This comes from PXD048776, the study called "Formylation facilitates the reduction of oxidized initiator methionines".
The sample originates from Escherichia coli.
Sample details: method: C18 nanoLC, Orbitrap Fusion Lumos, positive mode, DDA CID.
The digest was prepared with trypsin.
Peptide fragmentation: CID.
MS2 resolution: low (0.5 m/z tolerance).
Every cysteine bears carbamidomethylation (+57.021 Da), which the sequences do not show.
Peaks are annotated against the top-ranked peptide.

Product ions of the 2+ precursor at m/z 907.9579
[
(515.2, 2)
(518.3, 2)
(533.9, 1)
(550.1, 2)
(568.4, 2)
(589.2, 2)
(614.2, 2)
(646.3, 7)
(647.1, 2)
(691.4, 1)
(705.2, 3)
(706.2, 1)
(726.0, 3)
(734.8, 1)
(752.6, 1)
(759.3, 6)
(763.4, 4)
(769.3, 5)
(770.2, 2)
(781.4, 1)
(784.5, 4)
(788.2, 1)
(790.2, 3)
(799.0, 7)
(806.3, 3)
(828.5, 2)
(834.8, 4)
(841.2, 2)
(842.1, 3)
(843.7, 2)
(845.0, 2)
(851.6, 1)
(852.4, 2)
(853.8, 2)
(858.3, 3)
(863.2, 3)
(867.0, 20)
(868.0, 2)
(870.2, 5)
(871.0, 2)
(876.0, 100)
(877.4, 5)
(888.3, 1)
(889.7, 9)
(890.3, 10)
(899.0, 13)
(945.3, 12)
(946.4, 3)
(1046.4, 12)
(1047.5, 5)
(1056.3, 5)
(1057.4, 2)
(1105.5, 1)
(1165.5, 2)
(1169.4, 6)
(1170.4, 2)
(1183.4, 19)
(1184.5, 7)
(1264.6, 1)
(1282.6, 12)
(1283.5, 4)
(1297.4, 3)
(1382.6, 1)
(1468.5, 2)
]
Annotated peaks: 646.3 -> y7 | 759.3 -> y8 +I | 945.3 -> y10 +GE | 1046.4 -> y11 +T | 1183.4 -> y12 +H | 1282.6 -> y13 +V | 763.4 -> y16++ +GSV | 799.0 -> y17++ +A | 769.3 -> b8 | 870.2 -> b9 +T | 1056.3 -> b11 +GE | 1169.4 -> b12 +I | 1297.4 -> b14 +GA | 614.2 -> b7-H2O | 899.0 -> prec-H2O++ | 647.1 -> y7 isotope | 770.2 -> b8 isotope | 871.0 -> b9 isotope | 946.4 -> y10 isotope | 1047.5 -> y11 isotope | 1057.4 -> b11 isotope | 1170.4 -> b12 isotope | 1184.5 -> y12 isotope | 1283.5 -> y13 isotope
Suggested sequence: AM[+15.9949]AGSVVHTGEIGAGNVTK
Match confidence: 99%
PTMs: oxidation on M2
Precursor mass error: +1.1 ppm
Taxon: Escherichia coli
Neutral mass: 1813.901 Da